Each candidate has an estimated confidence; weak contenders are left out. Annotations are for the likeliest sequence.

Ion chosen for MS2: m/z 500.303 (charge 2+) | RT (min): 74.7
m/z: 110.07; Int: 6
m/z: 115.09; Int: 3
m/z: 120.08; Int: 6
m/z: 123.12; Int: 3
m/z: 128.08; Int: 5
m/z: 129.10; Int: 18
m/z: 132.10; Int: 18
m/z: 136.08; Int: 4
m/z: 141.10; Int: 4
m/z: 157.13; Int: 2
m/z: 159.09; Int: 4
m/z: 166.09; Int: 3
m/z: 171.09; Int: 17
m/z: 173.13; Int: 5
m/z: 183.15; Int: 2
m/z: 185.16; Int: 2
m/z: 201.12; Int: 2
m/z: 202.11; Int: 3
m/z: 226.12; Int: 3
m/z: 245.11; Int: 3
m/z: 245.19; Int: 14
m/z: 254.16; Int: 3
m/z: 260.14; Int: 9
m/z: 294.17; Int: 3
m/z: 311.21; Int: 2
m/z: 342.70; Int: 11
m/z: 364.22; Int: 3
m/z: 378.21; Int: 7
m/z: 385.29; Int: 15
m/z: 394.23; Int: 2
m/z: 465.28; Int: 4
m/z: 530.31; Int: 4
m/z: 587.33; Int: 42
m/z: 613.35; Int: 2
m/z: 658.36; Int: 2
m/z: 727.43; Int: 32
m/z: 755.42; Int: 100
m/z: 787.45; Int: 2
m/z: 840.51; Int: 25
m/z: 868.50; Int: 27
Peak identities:
132.10: y1 +L
245.19: y2 +L
254.16: b2 +RP
530.31: b4 +YL
587.33: b5 +G
294.17: b5²⁺
342.70: b6²⁺ +P
755.42: b7 +A
378.21: b7²⁺
868.50: b8 +L
727.43: a7
840.51: a8
226.12: internal GPA
136.08: imm(Y)
Sequence: RPYLGPALL (0.99)
Mods: none; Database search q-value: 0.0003; Protein: Retinoic acid-induced protein 1 (RAI1, Q7Z5J4); Residues: 1466-1474; Taxon: Homo sapiens; Observed mass: 998.591 Da

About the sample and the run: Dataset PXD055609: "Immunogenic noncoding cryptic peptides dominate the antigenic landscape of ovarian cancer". Taxon: Homo sapiens. Conditions of this sample: clinical group: metastatic ovarian cancer; extract: HLA class I immunopeptidome. Proteolytic digestion was not part of the sample preparation. Fragmentation: HCD; instrument: Orbitrap Eclipse.